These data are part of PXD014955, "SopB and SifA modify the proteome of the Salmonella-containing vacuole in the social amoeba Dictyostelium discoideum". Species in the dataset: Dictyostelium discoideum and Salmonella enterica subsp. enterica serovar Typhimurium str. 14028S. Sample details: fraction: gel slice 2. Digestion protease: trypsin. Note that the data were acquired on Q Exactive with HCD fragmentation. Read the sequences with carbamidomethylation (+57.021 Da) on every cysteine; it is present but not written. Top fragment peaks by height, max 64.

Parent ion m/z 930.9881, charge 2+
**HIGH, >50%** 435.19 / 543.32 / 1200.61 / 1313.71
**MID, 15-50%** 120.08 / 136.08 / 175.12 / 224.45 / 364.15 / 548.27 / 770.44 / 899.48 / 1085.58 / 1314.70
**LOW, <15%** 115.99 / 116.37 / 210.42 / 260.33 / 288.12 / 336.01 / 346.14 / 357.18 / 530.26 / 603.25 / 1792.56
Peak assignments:
y1 +R 175.12
y5 543.32
y7 +NL 770.44
y8 +E 899.48
y10 +SV 1085.58
y11 +D 1200.61
y12 +I 1313.71
b3 +FTD 364.15
b4 +A 435.19
b5 +I 548.27
b3-H2O 346.14
b5-H2O 530.26
internal TDA 288.12
internal ENL 357.18
imm. F 120.08
Likeliest peptide: FTDAIIDSVENLPASLR
P(correct): 0.99
Bond coverage: 9 of 16; Organism: Dictyostelium discoideum; Observed mass: 1859.962 Da; Residues whose order the peaks leave open: F1-D3, S8-V9, N11-L12, P13-L16